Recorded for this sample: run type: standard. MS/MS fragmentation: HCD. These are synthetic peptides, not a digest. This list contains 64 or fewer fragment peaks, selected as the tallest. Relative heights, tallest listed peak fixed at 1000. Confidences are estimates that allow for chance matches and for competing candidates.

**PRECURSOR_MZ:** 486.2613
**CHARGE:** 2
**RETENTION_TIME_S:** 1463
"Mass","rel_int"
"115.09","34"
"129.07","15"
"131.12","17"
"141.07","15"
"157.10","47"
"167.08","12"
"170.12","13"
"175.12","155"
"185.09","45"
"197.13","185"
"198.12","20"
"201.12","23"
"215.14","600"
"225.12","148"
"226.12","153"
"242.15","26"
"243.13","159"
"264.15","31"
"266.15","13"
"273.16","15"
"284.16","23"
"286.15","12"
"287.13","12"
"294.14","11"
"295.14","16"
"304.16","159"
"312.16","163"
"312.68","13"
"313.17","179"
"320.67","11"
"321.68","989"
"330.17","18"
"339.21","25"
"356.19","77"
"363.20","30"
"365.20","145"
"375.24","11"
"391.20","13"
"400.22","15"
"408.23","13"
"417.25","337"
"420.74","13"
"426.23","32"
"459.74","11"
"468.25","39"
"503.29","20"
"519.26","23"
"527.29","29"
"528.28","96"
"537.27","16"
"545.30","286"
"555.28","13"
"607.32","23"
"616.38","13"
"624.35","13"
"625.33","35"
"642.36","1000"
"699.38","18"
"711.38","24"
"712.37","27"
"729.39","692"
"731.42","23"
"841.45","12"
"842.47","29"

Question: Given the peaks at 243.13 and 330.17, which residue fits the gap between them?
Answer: The observed gap, 87.04, agrees with the residue mass of serine (S), 87.03.

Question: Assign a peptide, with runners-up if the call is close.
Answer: ELSPQLER
Conf.: firm
Next best: nothing close

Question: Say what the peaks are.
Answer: 157.10 [internal SP-CO], 167.08 [internal SP-H2O], 175.12 [y1], 185.09 [internal SP], 198.12 [internal PQ-CO], 201.12 [internal LS], 215.14 [a2], 225.12 [b2-H2O], 226.12 [internal PQ], 242.15 [internal QL], 243.13 [b2], 264.15 [y4-H2O++], 273.16 [y4++], 286.15 [y2-H2O], 287.13 [y2-NH3], 304.16 [y2], 312.16 [b3-H2O], 312.68 [y5-H2O++], 313.17 [y5-NH3++], 321.68 [y5++], 330.17 [b3], 339.21 [internal PQL], 356.19 [y6-H2O++], 365.20 [y6++], 400.22 [y3-NH3], 417.25 [y3], 426.23 [internal LSPQ], 468.25 [internal PQLE], 527.29 [y4-H2O], 528.28 [y4-NH3], 537.27 [b5-H2O], 545.30 [y4], 555.28 [b5], 624.35 [y5-H2O], 625.33 [y5-NH3], 642.36 [y5], 711.38 [y6-H2O], 712.37 [y6-NH3], 729.39 [y6], 842.47 [y7]

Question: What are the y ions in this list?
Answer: y1, y2, y3, y4, y5, y6 and y7.

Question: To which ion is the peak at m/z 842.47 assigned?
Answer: The ion at m/z 842.47 is y7, corresponding to the last 7 residues (LSPQLER), charge 1+.